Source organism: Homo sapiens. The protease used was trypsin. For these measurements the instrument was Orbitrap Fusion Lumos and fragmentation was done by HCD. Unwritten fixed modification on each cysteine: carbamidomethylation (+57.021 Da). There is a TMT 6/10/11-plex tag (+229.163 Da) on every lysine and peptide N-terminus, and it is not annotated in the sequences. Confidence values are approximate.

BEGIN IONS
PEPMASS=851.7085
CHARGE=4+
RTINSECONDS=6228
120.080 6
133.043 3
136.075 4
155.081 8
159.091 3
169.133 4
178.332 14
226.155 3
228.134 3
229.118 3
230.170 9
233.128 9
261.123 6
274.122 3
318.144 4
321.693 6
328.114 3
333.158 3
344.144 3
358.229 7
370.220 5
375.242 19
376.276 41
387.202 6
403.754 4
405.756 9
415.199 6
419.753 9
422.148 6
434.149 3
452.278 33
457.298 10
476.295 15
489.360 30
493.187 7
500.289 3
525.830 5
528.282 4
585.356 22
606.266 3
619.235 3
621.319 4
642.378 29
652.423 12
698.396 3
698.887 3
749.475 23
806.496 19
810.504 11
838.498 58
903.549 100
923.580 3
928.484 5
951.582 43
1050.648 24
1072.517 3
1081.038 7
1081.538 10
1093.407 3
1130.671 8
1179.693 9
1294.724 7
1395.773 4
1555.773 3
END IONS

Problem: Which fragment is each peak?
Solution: 120.080 (immonium F) | 133.043 (immonium C(cam)) | 136.075 (immonium Y) | 155.081 (int. GP) | 228.134 (int. VQ) | 229.118 (int. VE) | 230.170 (whole tag) | 233.128 (int. PY-CO) | 261.123 (int. PY) | 274.122 (int. CL) | 318.144 (int. GPY) | 333.158 (int. FNA) | 344.144 (int. VED) | 358.229 (b1) | 375.242 (y4++) | 376.276 (y1) | 403.754 (y5++) | 415.199 (int. PGPY) | 422.148 (int. CFN) | 434.149 (int. CLC) | 452.278 (y6++) | 457.298 (b2) | 489.360 (y2) | 493.187 (int. CFNA) | 528.282 (int. PGPYI) | 585.356 (b3) | 642.378 (b4) | 652.423 (y3) | 749.475 (y4) | 806.496 (y5) | 810.504 (a6) | 838.498 (b6) | 903.549 (y6) | 951.582 (b7) | 1050.648 (b8) | 1130.671 (y9) | 1179.693 (b9) | 1294.724 (b10) | 1395.773 (b11)

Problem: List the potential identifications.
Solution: QVQGPVLVEDTCLCFNALGGLPGPYIK (0.99)

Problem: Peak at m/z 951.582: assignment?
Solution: The identity of the m/z 951.582 peak is b7: the first 7 residues (QVQGPVL), charge 1+.